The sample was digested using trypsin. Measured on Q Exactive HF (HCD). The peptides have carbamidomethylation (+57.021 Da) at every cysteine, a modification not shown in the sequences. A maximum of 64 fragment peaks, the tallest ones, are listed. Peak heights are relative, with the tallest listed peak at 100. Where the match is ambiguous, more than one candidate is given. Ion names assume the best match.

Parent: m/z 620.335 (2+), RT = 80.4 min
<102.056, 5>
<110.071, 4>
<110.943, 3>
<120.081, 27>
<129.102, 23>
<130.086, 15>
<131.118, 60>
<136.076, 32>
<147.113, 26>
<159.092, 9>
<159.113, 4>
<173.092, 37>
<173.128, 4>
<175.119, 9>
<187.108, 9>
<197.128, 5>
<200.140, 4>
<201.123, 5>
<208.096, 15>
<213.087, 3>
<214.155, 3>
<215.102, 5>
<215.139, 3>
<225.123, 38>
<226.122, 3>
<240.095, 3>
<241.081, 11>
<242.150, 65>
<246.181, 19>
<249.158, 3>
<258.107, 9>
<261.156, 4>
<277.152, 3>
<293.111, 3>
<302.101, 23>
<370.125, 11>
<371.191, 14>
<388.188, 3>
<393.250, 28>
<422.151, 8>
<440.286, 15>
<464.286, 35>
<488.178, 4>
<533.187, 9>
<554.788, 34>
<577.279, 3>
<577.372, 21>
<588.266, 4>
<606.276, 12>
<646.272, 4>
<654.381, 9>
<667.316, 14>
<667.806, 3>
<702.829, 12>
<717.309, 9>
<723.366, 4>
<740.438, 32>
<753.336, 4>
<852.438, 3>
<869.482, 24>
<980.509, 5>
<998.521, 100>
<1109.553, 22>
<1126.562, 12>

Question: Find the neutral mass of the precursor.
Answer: M = (m/z − 1.00728) × 2 = 1238.655 Da.

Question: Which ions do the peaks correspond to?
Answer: y1 +K = 147.11 | y2 +V = 246.18 | y3 +F = 393.25 | y4 +A = 464.29 | y5 +L = 577.37 | y6 +Y = 740.44 | y7 +E = 869.48 | y8 +E = 998.52 | b2 +IQ = 242.15 | b3 +E = 371.19 | y1-H2O = 129.10 | y1-NH3 = 130.09 | y8-H2O = 980.51 | y9-NH3 = 1109.55 | y9-H2O^2 = 554.79 | b2-NH3 = 225.12 | b5-NH3 = 646.27 | a2 = 214.16 | internal QE = 258.11 | internal EY = 293.11 | E immonium = 102.06 | F immonium = 120.08 | Y immonium = 136.08

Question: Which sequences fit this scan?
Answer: IQEEYLAFVK
P(correct): 99%

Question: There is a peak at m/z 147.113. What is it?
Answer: Assignment for m/z 147.113: y1, i.e. the last residue (K), charge 1+.

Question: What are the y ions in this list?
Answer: y1, y2, y3, y4, y5, y6, y7 and y8.

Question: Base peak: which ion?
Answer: The ion at m/z 998.521 is y8, corresponding to the last 8 residues (EEYLAFVK), charge 1+.

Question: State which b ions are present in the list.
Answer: b2 and b3.